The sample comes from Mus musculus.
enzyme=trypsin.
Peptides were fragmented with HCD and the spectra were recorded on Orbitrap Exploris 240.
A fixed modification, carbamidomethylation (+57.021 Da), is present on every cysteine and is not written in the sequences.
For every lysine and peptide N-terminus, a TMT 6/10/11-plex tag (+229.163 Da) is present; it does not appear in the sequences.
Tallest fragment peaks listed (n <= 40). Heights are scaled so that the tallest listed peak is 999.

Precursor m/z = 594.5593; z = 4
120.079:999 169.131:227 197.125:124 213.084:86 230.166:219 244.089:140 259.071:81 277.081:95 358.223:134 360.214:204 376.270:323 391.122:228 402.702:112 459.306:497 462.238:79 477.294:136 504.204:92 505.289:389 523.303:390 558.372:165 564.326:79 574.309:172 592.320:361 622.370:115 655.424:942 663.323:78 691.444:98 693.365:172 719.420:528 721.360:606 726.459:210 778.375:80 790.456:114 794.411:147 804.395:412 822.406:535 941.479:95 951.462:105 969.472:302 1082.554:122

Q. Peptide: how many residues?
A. Length: 17 residues.

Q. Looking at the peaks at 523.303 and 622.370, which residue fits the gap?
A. That is a gap of 99.067, so it matches valine (V) (residue mass 99.068).

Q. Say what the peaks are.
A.
* 120.079 = imm. F
* 169.131 = internal-PV-CO
* 197.125 = internal-PV
* 230.166 = whole tag
* 244.089 = internal-NE
* 259.071 = internal-EM[+15.9949]-H2O
* 277.081 = internal-EM[+15.9949]
* 358.223 = b2+
* 360.214 = y4++
* 376.270 = y1+
* 391.122 = internal-NEM[+15.9949]
* 459.306 = y2-CH4SO+
* 477.294 = a3+
* 504.204 = internal-LNEM[+15.9949]
* 505.289 = b3+
* 523.303 = y2+
* 558.372 = y3-CH4SO+
* 564.326 = a4+
* 574.309 = b4-H2O+
* 592.320 = b4+
* 622.370 = y3+
* 655.424 = y4-CH4SO+
* 693.365 = a5+
* 719.420 = y4+
* 721.360 = b5+
* 726.459 = y5-CH4SO+
* 790.456 = y5+
* 794.411 = a6+
* 804.395 = b6-H2O+
* 822.406 = b6+
* 941.479 = a7+
* 951.462 = b7-H2O+
* 969.472 = b7+
* 1082.554 = b8+

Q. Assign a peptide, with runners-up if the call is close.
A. AGFSETFLNEM[+15.9949]IAPVM[+15.9949]K (0.99)